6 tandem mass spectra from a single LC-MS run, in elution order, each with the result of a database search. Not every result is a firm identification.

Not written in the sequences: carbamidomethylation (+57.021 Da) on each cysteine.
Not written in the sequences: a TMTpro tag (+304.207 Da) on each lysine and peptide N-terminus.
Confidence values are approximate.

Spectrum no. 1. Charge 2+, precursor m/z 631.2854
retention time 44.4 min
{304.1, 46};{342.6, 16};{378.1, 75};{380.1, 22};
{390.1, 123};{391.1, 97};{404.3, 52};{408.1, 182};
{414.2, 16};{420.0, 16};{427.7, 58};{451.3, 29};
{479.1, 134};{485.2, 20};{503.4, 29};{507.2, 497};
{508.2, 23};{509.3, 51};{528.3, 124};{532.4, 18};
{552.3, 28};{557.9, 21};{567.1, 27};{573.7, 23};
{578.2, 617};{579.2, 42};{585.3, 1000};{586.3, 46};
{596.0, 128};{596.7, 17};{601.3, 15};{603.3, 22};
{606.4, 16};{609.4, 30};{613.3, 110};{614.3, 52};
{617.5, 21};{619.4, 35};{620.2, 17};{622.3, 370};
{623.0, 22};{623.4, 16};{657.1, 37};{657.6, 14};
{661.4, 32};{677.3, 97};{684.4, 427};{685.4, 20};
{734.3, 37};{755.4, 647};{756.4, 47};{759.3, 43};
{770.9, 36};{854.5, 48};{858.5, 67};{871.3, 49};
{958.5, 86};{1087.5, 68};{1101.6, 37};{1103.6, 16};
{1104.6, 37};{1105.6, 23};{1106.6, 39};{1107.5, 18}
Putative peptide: no peptide assigned
Neutral mass: 1260.556 Da

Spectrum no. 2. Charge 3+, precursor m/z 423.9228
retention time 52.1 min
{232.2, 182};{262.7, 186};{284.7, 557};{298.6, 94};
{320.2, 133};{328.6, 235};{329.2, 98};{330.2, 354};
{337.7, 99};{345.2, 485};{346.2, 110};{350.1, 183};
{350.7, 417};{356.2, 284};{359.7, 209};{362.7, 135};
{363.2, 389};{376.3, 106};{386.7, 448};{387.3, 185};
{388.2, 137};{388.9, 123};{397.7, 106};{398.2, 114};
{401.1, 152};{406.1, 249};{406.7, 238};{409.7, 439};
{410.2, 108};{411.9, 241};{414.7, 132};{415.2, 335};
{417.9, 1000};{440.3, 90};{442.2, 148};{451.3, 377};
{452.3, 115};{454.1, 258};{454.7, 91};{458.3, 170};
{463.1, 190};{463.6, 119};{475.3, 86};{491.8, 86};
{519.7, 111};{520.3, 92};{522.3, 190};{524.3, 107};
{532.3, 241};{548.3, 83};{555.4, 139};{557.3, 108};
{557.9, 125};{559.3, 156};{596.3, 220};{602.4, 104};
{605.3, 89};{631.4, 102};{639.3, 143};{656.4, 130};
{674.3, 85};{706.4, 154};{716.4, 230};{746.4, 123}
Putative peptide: unknown
Neutral mass: 1268.747 Da

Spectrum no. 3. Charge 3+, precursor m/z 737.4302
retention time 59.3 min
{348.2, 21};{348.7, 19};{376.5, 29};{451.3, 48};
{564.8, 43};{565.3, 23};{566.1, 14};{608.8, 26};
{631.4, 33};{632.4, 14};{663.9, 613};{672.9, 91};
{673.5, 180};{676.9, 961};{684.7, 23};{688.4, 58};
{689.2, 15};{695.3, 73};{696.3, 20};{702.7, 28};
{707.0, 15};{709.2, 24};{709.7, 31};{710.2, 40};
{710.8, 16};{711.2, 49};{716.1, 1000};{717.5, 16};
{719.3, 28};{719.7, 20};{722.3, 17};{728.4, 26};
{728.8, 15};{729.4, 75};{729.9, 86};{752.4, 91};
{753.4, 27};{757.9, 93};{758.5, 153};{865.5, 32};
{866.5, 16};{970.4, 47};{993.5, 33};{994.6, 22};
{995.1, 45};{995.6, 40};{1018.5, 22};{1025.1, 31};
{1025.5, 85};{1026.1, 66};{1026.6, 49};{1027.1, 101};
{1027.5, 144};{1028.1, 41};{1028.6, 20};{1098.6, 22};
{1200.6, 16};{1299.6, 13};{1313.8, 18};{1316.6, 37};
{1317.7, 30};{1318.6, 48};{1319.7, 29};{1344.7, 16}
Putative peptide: not identified
Neutral mass: 2209.269 Da

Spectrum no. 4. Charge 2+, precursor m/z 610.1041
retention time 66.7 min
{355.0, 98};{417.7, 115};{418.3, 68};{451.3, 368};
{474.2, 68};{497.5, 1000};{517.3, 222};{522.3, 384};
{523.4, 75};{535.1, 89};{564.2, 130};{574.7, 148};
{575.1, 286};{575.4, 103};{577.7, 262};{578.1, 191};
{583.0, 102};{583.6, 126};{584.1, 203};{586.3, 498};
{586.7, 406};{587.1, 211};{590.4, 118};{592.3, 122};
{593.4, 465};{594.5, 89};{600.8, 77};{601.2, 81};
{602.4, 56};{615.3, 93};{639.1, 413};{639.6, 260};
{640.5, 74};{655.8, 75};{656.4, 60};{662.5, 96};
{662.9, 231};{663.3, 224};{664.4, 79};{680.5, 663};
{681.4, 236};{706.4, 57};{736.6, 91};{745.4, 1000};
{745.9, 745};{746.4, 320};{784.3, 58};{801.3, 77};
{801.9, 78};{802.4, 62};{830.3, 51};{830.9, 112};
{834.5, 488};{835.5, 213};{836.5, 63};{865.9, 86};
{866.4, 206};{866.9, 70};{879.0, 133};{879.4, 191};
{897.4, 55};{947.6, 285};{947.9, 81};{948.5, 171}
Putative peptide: none found
Neutral mass: 1218.194 Da

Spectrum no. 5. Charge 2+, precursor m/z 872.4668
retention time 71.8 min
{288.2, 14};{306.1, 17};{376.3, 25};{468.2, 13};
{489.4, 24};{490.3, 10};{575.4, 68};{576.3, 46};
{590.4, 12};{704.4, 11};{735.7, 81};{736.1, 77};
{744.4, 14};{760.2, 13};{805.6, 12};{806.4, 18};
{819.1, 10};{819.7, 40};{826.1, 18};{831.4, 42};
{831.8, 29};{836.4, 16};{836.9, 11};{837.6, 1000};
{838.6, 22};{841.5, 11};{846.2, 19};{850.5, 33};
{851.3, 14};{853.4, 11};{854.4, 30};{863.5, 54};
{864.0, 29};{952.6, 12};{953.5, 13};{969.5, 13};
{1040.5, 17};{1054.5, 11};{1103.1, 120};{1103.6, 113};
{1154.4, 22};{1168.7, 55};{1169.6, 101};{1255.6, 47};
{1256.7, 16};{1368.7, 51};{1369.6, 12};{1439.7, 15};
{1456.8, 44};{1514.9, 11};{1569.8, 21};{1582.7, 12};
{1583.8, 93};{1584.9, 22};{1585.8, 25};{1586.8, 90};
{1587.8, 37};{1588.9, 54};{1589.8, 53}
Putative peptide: unassigned
Neutral mass: 1742.919 Da

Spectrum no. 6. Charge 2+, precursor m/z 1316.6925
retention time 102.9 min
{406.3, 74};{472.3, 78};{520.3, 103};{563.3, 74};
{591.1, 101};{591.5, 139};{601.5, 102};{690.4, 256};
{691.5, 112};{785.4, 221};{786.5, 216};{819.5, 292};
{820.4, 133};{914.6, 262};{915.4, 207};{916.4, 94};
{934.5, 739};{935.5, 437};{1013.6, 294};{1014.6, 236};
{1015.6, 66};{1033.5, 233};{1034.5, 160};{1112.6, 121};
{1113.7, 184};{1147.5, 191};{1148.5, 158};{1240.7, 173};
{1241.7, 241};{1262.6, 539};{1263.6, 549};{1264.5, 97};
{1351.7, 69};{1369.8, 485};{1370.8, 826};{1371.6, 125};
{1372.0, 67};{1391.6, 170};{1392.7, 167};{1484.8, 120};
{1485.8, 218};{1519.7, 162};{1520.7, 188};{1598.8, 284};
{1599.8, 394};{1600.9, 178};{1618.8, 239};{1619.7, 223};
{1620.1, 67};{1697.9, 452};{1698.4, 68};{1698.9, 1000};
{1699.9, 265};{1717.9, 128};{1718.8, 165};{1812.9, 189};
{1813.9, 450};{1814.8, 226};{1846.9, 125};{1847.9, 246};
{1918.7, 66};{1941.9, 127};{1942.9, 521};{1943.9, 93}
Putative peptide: unassigned
Neutral mass: 2631.370 Da

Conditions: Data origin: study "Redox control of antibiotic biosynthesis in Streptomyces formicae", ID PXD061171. Taxonomy: Streptomyces formicae. The study examines how the formicamycin biosynthetic gene cluster in Streptomyces formicae is regulated by its pathway-specific regulators, including the redox-sensitive MarR-family repressor ForJ. Whole-cell proteomics compared wild type with a forJ deletion mutant grown on solid medium, using TMT16plex multiplexing with high-pH reversed-phase fractionation. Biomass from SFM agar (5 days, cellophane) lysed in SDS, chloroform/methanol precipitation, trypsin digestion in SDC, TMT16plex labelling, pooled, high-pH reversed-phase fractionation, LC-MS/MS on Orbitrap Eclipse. Sample conditions: material: whole-cell biomass; medium: SFM agar; time: 5 days growth. The peptides come from proteins digested with trypsin. The spectra come from Orbitrap Eclipse, and fragmentation was by CID. Fragment tolerance: 0.5 m/z.